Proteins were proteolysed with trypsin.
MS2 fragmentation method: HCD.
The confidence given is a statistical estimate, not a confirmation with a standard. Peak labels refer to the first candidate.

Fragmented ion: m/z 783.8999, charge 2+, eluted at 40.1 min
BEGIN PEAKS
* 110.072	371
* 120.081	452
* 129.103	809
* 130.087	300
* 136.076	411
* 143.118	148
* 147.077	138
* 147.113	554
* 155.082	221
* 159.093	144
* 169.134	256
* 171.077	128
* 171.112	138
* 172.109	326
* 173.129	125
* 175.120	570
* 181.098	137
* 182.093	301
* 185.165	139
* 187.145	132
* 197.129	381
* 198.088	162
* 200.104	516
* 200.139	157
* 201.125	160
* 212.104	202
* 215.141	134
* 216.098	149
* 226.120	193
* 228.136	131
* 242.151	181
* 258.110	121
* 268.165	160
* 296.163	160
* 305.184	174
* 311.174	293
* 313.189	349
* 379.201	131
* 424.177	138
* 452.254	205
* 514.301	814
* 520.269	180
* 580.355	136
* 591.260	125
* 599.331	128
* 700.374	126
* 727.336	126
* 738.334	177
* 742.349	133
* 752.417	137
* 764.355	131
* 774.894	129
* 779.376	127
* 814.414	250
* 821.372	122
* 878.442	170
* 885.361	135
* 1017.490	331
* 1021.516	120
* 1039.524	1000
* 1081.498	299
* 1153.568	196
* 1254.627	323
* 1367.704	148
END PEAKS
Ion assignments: 147.11 [y1+], 305.18 [y3+], 452.25 [y4+], 599.33 [y5+], 700.37 [y6+], 814.41 [y7+], 1039.52 [y9+], 520.27 [y9++], 1153.57 [y10+], 1254.63 [y11+], 1367.70 [y12+], 200.10 [b2+], 313.19 [b3+], 129.10 [y1-H2O+], 130.09 [y1-NH3+], 1021.52 [y9-H2O+], 182.09 [b2-H2O+], 296.16 [b3-NH3+], 172.11 [a2+], 774.89 [prec-H2O++], 120.08 [imm F]
Top candidate: QAITNPQNTFFGTK (prob. 99%)
Modifications: none
Chemical formula: C70H107N19O22
Theoretical neutral mass: 1565.7838 Da
Error: +0.9 ppm
Share of listed intensity explained: 44%
Precursor neutral mass: 1565.785 Da
Order not fixed by the main ion series: Q1-A2, P6-Q7, G12-T13